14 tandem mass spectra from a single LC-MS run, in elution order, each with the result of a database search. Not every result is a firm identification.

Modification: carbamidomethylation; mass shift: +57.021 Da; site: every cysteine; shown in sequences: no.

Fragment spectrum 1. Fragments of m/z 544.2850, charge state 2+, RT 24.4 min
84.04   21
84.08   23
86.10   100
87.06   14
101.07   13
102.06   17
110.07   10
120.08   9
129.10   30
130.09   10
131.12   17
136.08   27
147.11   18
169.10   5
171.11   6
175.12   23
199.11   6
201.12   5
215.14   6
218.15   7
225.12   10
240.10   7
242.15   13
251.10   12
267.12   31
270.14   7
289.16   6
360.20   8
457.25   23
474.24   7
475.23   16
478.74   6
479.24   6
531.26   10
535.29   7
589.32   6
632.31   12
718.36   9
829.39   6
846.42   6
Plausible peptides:
1. IQQELEEAK (confidence 99%)
Matched peaks: y1 = 147.11; y2 = 218.15; y5 = 589.32; y6 = 718.36; y7 = 846.42; b2 = 242.15; y1-H2O = 129.10; y1-NH3 = 130.09; y2-NH3 = 201.12; y7-NH3 = 829.39; y8-H2O²⁺ = 478.74; b2-NH3 = 225.12; E-H2O immonium = 84.04; K-NH3 immonium = 84.08; L/I immonium = 86.10; Q immonium = 101.07; E immonium = 102.06; y8-H2O²⁺ 13C = 479.24

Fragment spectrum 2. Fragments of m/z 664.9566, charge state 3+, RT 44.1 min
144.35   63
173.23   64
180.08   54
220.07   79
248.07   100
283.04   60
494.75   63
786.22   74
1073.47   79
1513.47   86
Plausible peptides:
1. CSLTLNCAGNEDHCITK (confidence 60%)
Matched peaks: y9 = 1073.47; b2 = 248.07; a2 = 220.07

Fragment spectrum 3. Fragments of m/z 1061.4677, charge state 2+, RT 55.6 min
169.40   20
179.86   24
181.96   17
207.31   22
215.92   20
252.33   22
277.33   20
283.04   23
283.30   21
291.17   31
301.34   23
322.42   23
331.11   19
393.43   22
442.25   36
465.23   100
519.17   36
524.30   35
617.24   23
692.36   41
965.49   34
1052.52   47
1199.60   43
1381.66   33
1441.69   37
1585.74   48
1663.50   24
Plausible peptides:
1. GGSM[+15.9949]GMGSGGGAFSSSVQVSSSGK (confidence 80%)
2. GGSMGM[+15.9949]GSGGGAFSSSVQVSSSGK (confidence 5%)
The site of the modification is ambiguous.
Matched peaks (best match): y3 = 291.17; y5 = 465.23; y7 = 692.36; y10 = 965.49; y11 = 1052.52; y12 = 1199.60; y16 = 1441.69; y18 = 1585.74; b4-H2O = 331.11; b6-H2O = 519.17; b8-CH4SO = 617.24

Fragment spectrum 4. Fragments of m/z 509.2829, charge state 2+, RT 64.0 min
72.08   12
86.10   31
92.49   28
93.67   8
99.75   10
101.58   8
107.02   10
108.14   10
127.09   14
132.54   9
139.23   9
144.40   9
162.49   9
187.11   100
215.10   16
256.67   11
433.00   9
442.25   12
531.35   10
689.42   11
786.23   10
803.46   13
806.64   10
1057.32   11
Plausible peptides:
1. DVNSAIASIK (confidence 90%)
Matched peaks: y5 = 531.35; y7 = 689.42; y8 = 803.46; b2 = 215.10; a2 = 187.11; V immonium = 72.08; L/I immonium = 86.10

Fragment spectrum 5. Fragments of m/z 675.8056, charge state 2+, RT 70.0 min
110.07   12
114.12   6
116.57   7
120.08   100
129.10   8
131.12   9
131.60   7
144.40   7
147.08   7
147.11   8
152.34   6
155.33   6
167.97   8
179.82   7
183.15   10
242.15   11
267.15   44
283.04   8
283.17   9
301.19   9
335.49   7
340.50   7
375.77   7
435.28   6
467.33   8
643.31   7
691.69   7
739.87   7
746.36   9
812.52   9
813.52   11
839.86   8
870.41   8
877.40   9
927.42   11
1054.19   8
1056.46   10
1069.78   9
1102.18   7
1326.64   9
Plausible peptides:
1. FFEGTAEQMYK (confidence 90%)
Matched peaks: y1 = 147.11; y7 = 870.41; y8 = 927.42; y9 = 1056.46; y1-H2O = 129.10; a2 = 267.15; F immonium = 120.08

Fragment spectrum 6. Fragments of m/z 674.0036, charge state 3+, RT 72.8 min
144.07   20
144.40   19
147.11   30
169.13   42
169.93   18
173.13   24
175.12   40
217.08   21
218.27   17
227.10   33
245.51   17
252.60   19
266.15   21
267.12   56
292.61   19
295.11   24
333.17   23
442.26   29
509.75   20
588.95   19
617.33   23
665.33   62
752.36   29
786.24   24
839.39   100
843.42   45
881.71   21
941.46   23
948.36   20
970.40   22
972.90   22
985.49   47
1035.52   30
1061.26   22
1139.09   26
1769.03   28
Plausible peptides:
1. LWSHVYAGAPVSSPEYTR (confidence 90%)
Matched peaks: y1 = 175.12; y5 = 665.33; y5²⁺ = 333.17; y6 = 752.36; y7 = 839.39; y9 = 1035.52; b9 = 985.49; y9-NH3²⁺ = 509.75

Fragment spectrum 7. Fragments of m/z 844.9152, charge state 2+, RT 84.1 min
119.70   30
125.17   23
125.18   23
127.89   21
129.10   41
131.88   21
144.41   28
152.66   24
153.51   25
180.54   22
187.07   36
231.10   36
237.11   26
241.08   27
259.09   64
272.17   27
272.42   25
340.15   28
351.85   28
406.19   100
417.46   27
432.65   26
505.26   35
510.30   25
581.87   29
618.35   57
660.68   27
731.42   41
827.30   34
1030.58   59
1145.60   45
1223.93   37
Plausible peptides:
1. EEVGEDGEIILVSGDK (confidence 90%)
Matched peaks: y4 = 406.19; y5 = 505.26; y6 = 618.35; y7 = 731.42; y10 = 1030.58; y11 = 1145.60; b2 = 259.09; y1-H2O = 129.10; b2-H2O = 241.08; b3-H2O = 340.15; b8-H2O = 827.30; a2 = 231.10; GE internal = 187.07

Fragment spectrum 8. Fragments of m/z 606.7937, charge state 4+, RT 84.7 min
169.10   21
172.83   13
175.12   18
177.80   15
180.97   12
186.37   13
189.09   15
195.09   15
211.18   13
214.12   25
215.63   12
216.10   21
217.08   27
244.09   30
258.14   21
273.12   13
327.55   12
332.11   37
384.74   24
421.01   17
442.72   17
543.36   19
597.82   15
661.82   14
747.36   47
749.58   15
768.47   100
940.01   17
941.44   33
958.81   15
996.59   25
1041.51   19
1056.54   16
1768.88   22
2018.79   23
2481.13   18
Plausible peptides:
1. VNEAYQHLFHMLGHSQQEQK (confidence 90%)
Matched peaks: y6 = 747.36; y7²⁺ = 442.72; y8 = 941.44; y11²⁺ = 661.82; y17²⁺ = 1041.51; b2 = 214.12; y2-NH3 = 258.14

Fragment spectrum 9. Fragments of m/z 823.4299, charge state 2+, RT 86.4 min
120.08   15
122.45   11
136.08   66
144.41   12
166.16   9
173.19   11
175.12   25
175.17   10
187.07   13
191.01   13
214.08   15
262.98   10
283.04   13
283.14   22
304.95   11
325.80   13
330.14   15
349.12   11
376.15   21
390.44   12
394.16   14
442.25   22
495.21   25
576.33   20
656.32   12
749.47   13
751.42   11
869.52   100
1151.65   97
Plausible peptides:
1. [+42.0106]-STYTPGQPVTAVVQR (confidence 90%)
Matched peaks: y1 = 175.12; y8 = 869.52; y11 = 1151.65; y11²⁺ = 576.33; b3 = 394.16; b4 = 495.21; b3-H2O = 376.15; PGQ internal = 283.14; Y immonium = 136.08

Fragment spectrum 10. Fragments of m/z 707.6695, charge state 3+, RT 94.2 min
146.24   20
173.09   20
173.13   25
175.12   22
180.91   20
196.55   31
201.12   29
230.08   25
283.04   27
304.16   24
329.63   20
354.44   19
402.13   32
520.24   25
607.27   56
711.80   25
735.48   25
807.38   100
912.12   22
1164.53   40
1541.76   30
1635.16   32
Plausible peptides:
1. NDGDVTNKIDEIVTSSEER (confidence 90%)
Matched peaks: y1 = 175.12; y2 = 304.16; y4 = 520.24; y5 = 607.27; y7 = 807.38; y10 = 1164.53; b2 = 230.08; b4 = 402.13; VT-CO internal = 173.13; VT internal = 201.12

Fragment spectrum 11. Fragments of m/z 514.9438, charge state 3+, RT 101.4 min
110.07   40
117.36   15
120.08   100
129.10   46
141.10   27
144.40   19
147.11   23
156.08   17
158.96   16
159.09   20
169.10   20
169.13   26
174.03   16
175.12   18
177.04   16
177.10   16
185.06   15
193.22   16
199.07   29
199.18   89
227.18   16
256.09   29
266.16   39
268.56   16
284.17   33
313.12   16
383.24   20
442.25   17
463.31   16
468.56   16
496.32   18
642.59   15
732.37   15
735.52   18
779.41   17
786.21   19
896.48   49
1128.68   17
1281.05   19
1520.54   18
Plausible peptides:
1. LLDTGFGDDLLVHK (confidence 90%)
Matched peaks: y1 = 147.11; y2 = 284.17; y3 = 383.24; y4 = 496.32; y8 = 896.48; b2 = 227.18; y1-H2O = 129.10; y2-H2O = 266.16; a2 = 199.18; H immonium = 110.07; F immonium = 120.08

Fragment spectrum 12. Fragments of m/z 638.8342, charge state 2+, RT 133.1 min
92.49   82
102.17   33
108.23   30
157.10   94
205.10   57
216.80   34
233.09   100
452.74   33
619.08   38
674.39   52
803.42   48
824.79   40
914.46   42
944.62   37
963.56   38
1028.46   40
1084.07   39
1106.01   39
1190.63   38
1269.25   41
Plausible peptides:
1. TMLQELDWLK (confidence 90%)
Matched peaks: y5 = 674.39; y6 = 803.42; b2 = 233.09; y7-NH3 = 914.46; a2 = 205.10

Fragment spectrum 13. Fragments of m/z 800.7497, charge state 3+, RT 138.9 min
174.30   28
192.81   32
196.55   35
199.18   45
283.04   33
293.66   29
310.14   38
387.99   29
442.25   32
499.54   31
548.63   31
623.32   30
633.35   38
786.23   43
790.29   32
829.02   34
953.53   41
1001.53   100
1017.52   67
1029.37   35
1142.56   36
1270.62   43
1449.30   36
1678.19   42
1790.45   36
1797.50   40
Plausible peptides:
1. LLSDGHLMFQQIPLVEIDGM[+15.9949]K (confidence 60%)
Matched peaks: y9 = 1017.52; b6 = 623.32; b10 = 1142.56; b11 = 1270.62; y9-CH4SO = 953.53; a2 = 199.18

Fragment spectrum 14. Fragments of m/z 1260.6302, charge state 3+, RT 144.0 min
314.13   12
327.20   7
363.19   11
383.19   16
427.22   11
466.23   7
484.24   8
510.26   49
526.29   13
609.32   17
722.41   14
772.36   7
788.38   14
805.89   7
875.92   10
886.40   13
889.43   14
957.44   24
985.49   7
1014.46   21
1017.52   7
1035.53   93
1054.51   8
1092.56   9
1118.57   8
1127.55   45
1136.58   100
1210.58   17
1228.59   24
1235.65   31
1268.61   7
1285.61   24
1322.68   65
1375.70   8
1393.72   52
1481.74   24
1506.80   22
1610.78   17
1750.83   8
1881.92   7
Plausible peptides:
1. IDFTASHNAGLTGPVEGTLSSSMLASVTPTDLVFDTK (confidence 99%)
Matched peaks: y3 = 363.19; y4 = 510.26; y5 = 609.32; y6 = 722.41; y9 = 1035.53; y10 = 1136.58; y11 = 1235.65; y12 = 1322.68; y13 = 1393.72; y14 = 1506.80; b7 = 772.36; b8 = 886.40; b9 = 957.44; b10 = 1014.46; b11 = 1127.55; b12 = 1228.59; b13 = 1285.61; b15 = 1481.74; b16 = 1610.78; b16²⁺ = 805.89; b19 = 1881.92; y9-H2O = 1017.52; y10-H2O = 1118.57; y13-H2O = 1375.70; b12-H2O = 1210.58; b18-H2O = 1750.83; b18-H2O²⁺ = 875.92; PTD internal = 314.13; GPVE internal = 383.19; PTDL internal = 427.22; PVEGT internal = 484.24; PTDLV internal = 526.29

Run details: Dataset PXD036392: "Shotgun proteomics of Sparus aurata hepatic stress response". Derived from Sparus aurata. Sample conditions: material: liver; trial: overcrowding; time: 54 days. The protease here was trypsin. Spectrometer: Q Exactive.